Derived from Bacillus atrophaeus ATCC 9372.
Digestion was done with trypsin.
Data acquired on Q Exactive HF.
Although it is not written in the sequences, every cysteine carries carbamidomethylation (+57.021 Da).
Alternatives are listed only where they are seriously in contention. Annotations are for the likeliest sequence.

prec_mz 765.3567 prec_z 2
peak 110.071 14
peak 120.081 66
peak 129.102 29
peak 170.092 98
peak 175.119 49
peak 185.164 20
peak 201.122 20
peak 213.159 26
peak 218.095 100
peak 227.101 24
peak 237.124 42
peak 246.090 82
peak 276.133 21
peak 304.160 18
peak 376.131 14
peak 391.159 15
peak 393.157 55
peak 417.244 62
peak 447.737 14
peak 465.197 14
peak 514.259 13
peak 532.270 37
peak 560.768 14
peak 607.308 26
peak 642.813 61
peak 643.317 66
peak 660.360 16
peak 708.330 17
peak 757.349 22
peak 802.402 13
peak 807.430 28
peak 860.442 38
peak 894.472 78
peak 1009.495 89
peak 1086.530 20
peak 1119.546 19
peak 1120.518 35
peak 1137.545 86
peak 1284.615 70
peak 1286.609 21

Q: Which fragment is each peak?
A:
mz,ion
175.119,y_1
304.160,y_2
417.244,y_3
532.270,y_4
660.360,y_5
807.430,y_6
894.472,y_7
447.737,y_7++
1009.495,y_8
1137.545,y_9
1284.615,y_10
642.813,y_10++
708.330,y_11++
246.090,b_2
393.157,b_3
514.259,y_4-H2O
1119.546,y_9-H2O
1120.518,y_9-NH3
560.768,y_9-NH3++
376.131,b_3-NH3
218.095,a_2
276.133,internal FQ
391.159,internal FQD
120.081,Imm-F
643.317,y_10++ 13C

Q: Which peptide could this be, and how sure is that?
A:
  NMFQDSFKDIER (99%)